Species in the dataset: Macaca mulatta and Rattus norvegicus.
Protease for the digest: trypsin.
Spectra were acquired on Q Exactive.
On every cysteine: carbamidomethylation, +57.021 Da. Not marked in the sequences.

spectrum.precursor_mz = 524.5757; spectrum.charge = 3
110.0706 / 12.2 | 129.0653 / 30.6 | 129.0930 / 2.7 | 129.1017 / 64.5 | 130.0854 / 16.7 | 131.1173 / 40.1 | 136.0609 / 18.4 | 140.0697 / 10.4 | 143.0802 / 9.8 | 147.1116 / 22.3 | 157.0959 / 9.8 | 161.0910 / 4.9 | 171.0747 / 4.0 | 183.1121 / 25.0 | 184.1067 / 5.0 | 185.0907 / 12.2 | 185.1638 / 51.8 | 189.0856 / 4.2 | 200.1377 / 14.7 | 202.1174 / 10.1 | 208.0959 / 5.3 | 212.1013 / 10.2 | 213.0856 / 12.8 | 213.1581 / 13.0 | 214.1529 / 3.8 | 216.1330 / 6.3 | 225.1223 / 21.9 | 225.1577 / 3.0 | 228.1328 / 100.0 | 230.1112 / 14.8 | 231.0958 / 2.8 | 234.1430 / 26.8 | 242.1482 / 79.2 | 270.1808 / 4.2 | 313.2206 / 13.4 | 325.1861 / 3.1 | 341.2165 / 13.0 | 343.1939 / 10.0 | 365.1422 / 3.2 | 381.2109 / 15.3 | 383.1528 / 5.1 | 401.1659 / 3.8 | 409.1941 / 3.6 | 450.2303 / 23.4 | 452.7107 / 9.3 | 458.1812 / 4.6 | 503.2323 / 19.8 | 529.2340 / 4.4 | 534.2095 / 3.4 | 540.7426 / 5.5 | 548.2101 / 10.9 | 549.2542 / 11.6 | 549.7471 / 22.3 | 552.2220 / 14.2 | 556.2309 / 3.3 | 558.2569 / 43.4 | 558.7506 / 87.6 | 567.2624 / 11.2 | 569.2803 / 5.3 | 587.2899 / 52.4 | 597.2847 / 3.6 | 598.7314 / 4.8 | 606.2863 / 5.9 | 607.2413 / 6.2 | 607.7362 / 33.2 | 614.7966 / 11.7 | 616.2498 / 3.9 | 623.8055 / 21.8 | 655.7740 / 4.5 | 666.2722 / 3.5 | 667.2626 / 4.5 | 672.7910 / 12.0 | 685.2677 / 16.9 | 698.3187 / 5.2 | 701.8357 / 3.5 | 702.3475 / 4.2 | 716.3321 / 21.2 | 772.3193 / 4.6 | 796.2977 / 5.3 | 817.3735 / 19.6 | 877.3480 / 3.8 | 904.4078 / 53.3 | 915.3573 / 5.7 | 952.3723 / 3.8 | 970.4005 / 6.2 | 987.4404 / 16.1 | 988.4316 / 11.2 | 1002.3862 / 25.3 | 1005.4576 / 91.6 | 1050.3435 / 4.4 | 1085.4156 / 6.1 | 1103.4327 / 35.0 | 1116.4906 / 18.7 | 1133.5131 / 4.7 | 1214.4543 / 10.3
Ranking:
1. AGVIQTSTEHS(+79.97)FSK (prob. 99%)
Formula: C64H103N18O26P
Theoretical neutral mass: 1570.7029 Da
Mass error: +1.5 ppm
Matched intensity: 70%
Protein match: Microtubule-associated protein (Map2, A0A8I6GHK9)
Residues: 629-642
Order taken from the database: A1-G2, T8-E9
Fragment matches: 228.1328: b3+; 1005.4576: y9-H3PO4+; 242.1482: int IQ; 129.1017: y1-H2O+; 904.4078: y8-H3PO4+; 587.2899: y5-H3PO4+; 185.1638: int VI-CO; 1103.4327: y9+; 607.7362: y10-NH3++; 129.0653: b2+; 234.1430: y2+; 1002.3862: y8+; 450.2303: y4-H3PO4+; 147.1116: y1+; 623.8055: y11-H3PO4++; 716.3321: y6-H3PO4+; 503.2323: y9-H3PO4++; 817.3735: y7-H3PO4+; 685.2677: y5+; 130.0854: y1-NH3+; 381.2109: y3+; 230.1112: int QT; 200.1377: a3+; 552.2220: y9++; 313.2206: a4+; 213.1581: int VI; 341.2165: b4+; 213.0856: int TE-H2O; 110.0706: immonium H; 672.7910: y11++; 567.2624: y10-H3PO4++; 548.2101: y4+; 1214.4543: y10-NH3+; 212.1013: int QT-H2O; 202.1174: int QT-CO; 343.1939: int IQT; 157.0959: int GV; 452.7107: y8-H3PO4++; 216.1330: y2-H2O+; 607.2413: y10-H2O++; 1085.4156: y9-H2O+; 915.3573: y7+; 796.2977: y6-H2O+; 161.0910: int TS-CO; 1133.5131: y10-H3PO4+; 458.1812: y7++; 667.2626: y5-H2O+; 270.1808: int GVI; 189.0856: int TS; 171.0747: int TS-H2O; 616.2498: y10++; 214.1529: int IQ-CO; 409.1941: y7-H3PO4++; 325.1861: int IQT-H2O; 231.0958: int TE